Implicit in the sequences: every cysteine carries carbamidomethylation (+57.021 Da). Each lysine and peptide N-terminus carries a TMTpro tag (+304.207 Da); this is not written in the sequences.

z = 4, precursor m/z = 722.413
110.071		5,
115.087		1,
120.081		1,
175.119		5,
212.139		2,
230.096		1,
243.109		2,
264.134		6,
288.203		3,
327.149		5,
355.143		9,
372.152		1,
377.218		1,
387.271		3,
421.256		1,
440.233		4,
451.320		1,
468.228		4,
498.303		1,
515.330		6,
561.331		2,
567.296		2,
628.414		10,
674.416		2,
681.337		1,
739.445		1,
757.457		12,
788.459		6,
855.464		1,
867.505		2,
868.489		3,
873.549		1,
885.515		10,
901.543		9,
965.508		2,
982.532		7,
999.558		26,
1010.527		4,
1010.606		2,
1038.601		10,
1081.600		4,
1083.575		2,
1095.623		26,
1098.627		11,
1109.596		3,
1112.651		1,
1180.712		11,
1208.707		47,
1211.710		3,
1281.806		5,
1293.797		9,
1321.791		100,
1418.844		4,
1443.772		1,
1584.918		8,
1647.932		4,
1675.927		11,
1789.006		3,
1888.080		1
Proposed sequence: QQLNIHGLLPPCIVNQEIQVLR (confidence 99%)
Mods: only the fixed ones; Chemical formula: C122[13C]7H217N35[15N]2O35S; Matched intensity: 88%; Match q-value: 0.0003; Protein: Malic enzyme (Me1, F1LQQ1); Measured neutral mass: 2885.623 Da; Order taken from the database: Q1-Q2, P11-C12
Fragment ions: imm H at 110.071; y1 at 175.119; internal NQ at 243.109; y2 at 288.203; internal PPC at 355.143; internal NQE at 372.152; y3 at 387.271; internal IHGL at 421.256; internal LPPC at 468.228; y4-17 at 498.303; y4 at 515.330; b2 at 561.331; internal PPCIV at 567.296; y5 at 628.414; b3 at 674.416; internal PPCIVN at 681.337; y6-18 at 739.445; y6 at 757.457; b4 at 788.459; y7-18 at 867.505; y7-17 at 868.489; a5 at 873.549; y7 at 885.515; b5 at 901.543; y8-17 at 982.532; y8 at 999.558; a6 at 1010.606; b6 at 1038.601; y9-17 at 1081.600; b7 at 1095.623; y9 at 1098.627; a8 at 1180.712; b8 at 1208.707; y10 at 1211.710; a9 at 1293.797; b9 at 1321.791; b10 at 1418.844; a12 at 1647.932; b12 at 1675.927; b13 at 1789.006; b14 at 1888.080

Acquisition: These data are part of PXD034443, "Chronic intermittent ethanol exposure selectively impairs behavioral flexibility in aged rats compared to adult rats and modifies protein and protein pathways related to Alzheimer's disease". The origin of the sample is Rattus norvegicus. Proteolytic enzyme: trypsin. For these measurements the instrument was Q Exactive HF.